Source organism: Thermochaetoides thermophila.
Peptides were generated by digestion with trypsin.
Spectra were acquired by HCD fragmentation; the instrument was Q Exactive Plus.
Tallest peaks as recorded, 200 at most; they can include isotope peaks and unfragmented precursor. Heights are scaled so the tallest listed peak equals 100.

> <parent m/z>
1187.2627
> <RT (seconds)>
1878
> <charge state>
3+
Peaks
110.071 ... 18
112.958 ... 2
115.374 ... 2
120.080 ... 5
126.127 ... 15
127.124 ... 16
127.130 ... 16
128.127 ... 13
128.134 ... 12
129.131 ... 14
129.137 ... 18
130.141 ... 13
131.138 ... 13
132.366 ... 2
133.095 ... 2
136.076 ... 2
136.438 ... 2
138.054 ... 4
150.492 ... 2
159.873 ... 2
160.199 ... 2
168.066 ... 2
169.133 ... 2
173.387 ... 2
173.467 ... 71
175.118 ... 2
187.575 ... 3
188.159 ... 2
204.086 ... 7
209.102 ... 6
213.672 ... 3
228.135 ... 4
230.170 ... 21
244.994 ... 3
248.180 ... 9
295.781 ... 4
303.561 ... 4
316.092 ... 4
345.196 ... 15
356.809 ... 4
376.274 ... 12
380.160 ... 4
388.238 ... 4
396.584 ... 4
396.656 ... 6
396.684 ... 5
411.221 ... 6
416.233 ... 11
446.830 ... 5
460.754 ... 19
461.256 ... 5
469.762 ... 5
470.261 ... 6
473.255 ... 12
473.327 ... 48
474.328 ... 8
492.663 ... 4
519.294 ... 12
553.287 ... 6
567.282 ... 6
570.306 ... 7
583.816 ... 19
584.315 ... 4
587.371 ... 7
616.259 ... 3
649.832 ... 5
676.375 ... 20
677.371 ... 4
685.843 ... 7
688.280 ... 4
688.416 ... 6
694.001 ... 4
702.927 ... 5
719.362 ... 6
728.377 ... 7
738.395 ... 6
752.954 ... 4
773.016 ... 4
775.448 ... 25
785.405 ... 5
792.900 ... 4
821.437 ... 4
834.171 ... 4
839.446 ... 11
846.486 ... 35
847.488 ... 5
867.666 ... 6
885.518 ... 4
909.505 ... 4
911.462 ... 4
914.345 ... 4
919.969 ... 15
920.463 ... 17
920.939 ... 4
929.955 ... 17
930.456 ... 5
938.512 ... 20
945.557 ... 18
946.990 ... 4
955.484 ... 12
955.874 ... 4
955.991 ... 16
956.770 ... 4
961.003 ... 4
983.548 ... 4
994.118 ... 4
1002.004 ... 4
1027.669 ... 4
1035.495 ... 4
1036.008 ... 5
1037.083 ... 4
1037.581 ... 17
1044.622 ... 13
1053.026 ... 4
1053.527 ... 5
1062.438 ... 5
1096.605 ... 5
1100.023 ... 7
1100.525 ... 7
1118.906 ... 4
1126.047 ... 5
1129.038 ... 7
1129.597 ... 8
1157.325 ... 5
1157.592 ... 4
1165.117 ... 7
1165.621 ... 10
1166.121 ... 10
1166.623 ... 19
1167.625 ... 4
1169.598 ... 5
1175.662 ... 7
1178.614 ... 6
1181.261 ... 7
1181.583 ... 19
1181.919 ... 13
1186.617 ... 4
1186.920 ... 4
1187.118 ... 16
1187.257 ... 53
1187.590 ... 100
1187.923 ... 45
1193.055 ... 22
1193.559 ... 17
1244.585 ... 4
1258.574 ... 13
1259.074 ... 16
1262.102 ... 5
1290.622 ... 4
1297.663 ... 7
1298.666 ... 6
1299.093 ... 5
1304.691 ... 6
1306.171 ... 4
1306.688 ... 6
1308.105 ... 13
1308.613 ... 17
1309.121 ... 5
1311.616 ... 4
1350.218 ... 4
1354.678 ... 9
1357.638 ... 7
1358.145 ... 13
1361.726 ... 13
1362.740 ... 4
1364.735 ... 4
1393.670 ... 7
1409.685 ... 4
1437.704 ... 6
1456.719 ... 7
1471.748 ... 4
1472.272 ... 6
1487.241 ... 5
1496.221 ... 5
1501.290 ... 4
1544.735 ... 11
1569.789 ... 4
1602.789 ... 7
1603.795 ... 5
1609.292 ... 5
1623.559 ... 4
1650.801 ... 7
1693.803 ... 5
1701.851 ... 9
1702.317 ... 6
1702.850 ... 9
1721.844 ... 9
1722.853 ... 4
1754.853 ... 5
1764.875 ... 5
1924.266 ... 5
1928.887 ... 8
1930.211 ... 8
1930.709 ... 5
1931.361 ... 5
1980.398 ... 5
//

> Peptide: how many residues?
A total of 30 residues.

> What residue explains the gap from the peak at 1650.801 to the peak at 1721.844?
For a gap of 71.043, the match is alanine (A), with residue mass 71.037.

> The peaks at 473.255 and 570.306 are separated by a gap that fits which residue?
The gap comes to 97.051. The residue that fits is proline (P), residue mass 97.053.

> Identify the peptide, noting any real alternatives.
[TMT6plex]-DAGPPATVVEMGTFVHAC[Carbamidomethyl]EGEMVVASTNPK[TMT6plex] [0.99]

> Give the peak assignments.
* 110.071 = imm H
* 120.080 = imm F
* 126.127 = reporter ion
* 127.124 = reporter ion
* 127.130 = reporter ion
* 128.127 = reporter ion
* 128.134 = reporter ion
* 129.131 = reporter ion
* 129.137 = reporter ion
* 130.141 = reporter ion
* 131.138 = reporter ion
* 209.102 = int(HA)
* 230.170 = tag ion
* 345.196 = b1+
* 376.274 = y1+
* 388.238 = a2+
* 416.233 = b2+
* 473.255 = b3+
* 473.327 = y2+
* 474.328 = y2+ isotope
* 570.306 = b4+
* 587.371 = y3+
* 688.416 = y4+
* 738.395 = b6+
* 775.448 = y5+
* 821.437 = b7-H2O+
* 839.446 = b7+
* 846.486 = y6+
* 847.488 = y6+ isotope
* 919.969 = b16++
* 920.463 = b16++ isotope
* 920.939 = y15-H2O++
* 929.955 = y15++
* 930.456 = y15++ isotope
* 938.512 = b8+
* 945.557 = y7+
* 955.484 = b17++
* 955.991 = b17++ isotope
* 1035.495 = b18++
* 1037.581 = b9+
* 1044.622 = y8+
* 1053.026 = y17++
* 1053.527 = y17++ isotope
* 1100.023 = b19++
* 1100.525 = b19++ isotope
* 1166.623 = b10+
* 1167.625 = b10+ isotope
* 1175.662 = y9+
* 1181.261 = precursor-H2O+++
* 1181.583 = precursor-NH3+++
* 1181.919 = precursor-NH3+++ isotope
* 1187.257 = precursor+++
* 1187.590 = precursor+++ isotope
* 1187.923 = precursor+++ 2nd isotope
* 1193.055 = b21++
* 1193.559 = b21++ isotope
* 1258.574 = b22++
* 1259.074 = b22++ isotope
* 1262.102 = y21++
* 1297.663 = b11+
* 1298.666 = b11+ isotope
* 1299.093 = b23-H2O++
* 1304.691 = y10+
* 1308.105 = b23++
* 1308.613 = b23++ isotope
* 1309.121 = b23++ 2nd isotope
* 1311.616 = y22++
* 1354.678 = b12+
* 1357.638 = b24++
* 1358.145 = b24++ isotope
* 1361.726 = y11+
* 1362.740 = y11+ isotope
* 1602.789 = b14+
* 1603.795 = b14+ isotope
* 1650.801 = y13+
* 1701.851 = b15+
* 1702.850 = b15+ isotope
* 1721.844 = y14+
* 1722.853 = y14+ isotope

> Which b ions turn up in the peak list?
b1, b2, b3, b4, b6, b7, b8, b9, b10, b11, b12, b14, b15, b16, b17, b18, b19, b21, b22, b23 and b24.